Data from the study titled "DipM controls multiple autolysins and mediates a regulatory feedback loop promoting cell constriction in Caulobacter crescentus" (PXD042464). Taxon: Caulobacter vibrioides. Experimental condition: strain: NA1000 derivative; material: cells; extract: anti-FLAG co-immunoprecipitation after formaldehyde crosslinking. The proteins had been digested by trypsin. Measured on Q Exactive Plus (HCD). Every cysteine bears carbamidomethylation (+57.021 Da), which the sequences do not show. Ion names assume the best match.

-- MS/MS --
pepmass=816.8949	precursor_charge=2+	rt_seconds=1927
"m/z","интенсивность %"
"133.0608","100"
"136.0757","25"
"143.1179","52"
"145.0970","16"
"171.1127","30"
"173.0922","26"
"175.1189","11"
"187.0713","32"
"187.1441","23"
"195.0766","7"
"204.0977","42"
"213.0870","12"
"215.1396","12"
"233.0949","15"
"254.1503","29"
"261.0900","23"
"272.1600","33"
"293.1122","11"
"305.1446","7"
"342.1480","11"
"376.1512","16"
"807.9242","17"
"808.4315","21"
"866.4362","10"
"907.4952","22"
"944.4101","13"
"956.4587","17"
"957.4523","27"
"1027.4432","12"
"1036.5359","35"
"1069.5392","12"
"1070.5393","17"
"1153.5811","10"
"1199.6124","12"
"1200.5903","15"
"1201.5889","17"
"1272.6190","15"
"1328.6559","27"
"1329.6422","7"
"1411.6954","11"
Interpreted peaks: 133.0608 -> y1, 136.0757 -> immonium Y, 143.1179 -> a2, 145.0970 -> int TA-CO, 171.1127 -> b2, 173.0922 -> int TA, 187.0713 -> y2-NH3, 187.1441 -> int IT-CO, 204.0977 -> y2, 215.1396 -> int IT, 254.1503 -> b3-H2O, 272.1600 -> b3, 293.1122 -> int EY, 305.1446 -> y3, 808.4315 -> b8, 907.4952 -> b9, 944.4101 -> y8-H2O, 1036.5359 -> b10, 1199.6124 -> b11, 1328.6559 -> b12, 1411.6954 -> b13-H2O
Sequence: GITINTAHVEYETAN - confident
Molecular formula: C70H109N19O26
Calculated mass: 1631.7791 Da
Precursor mass error: -2.4 ppm
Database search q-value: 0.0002
Source protein: Elongation factor Tu (tufA, Q99QM0)
Termini: one end was not made by the enzyme
Order taken from the database: G1-I2, I4-H8